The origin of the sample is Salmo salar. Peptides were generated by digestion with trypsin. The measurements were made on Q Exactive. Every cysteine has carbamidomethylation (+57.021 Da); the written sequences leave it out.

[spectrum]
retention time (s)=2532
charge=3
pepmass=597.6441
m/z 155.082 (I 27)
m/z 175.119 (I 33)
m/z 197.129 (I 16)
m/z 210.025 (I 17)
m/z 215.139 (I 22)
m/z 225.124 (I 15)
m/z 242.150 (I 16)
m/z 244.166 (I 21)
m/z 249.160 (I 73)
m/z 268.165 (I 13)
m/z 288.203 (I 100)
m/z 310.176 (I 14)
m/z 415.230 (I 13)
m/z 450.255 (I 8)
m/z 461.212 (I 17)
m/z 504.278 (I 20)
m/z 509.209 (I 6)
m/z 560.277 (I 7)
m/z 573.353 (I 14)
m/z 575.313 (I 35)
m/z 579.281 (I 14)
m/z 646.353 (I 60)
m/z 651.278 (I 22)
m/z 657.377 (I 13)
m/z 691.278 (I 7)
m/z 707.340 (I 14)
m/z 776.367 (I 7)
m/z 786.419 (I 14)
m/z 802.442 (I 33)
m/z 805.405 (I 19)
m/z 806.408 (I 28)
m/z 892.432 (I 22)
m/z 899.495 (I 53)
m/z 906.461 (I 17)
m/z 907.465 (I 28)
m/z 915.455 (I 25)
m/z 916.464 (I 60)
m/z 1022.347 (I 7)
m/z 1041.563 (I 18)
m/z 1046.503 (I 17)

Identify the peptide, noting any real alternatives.
LQGNEHAAAPGVAATDLR - firm

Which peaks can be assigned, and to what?
mz,ion
175.119,y1+ +R
288.203,y2+ +L
504.278,y4+ +TD
575.313,y5+ +A
646.353,y6+ +A
802.442,y8+ +GV
899.495,y9+ +P
450.255,y9++
1041.563,y11+ +AA
242.150,b2+ +LQ
892.432,b9+
1046.503,b11+ +PG
225.124,b2-NH3+
155.082,internal PG

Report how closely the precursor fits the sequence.
By calculation the m/z is 597.6430, which means an error of +1.9 ppm.

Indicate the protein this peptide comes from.
Intelectin (LOC106572192, A0A1S3MFB1), residues 24 to 41.

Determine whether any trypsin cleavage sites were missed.
Zero missed sites.

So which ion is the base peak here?
You are looking at y2+ at m/z 288.203, which corresponds to the last 2 residues (LR), charge 1+.